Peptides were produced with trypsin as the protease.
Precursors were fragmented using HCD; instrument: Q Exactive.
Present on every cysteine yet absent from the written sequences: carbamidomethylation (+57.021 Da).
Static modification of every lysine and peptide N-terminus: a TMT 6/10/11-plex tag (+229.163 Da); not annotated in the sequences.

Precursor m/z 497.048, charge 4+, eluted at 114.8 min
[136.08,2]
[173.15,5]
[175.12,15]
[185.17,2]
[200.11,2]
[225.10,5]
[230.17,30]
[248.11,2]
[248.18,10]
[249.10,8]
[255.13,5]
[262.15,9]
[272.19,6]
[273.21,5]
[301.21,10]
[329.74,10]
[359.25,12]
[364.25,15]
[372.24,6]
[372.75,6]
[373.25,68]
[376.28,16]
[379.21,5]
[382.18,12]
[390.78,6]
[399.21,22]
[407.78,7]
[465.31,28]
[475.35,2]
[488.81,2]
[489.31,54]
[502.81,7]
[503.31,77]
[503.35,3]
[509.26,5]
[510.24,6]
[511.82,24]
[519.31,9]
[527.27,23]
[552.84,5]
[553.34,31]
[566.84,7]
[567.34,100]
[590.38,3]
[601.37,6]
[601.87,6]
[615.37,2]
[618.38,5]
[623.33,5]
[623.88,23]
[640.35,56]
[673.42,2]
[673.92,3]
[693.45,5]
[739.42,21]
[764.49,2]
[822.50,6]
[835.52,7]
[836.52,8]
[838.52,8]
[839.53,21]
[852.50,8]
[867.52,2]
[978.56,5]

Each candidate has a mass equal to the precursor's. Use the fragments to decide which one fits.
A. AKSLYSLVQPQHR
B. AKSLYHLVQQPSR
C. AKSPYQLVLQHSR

C. Ion types: b and y; matched: 4 for A, 5 for B and 15 for C.

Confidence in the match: 99%
Identified fragments: 136.08 -> imm. Y, 175.12 -> y1, 200.11 -> y3++, 225.10 -> int(HS), 230.17 -> whole tag, 255.13 -> y4-H2O++, 262.15 -> y2, 273.21 -> a1, 301.21 -> b1, 329.74 -> b2++, 364.25 -> b3-H2O++, 373.25 -> b3++, 379.21 -> int(LQH), 382.18 -> y3-NH3, 399.21 -> y3, 503.31 -> b5++, 509.26 -> y4-H2O, 510.24 -> y4-NH3, 527.27 -> y4, 567.34 -> b6++, 615.37 -> b7-NH3++, 623.33 -> y5-NH3, 623.88 -> b7++, 640.35 -> y5, 673.42 -> b8++, 673.92 -> b8++ isotope, 739.42 -> y6, 852.50 -> y7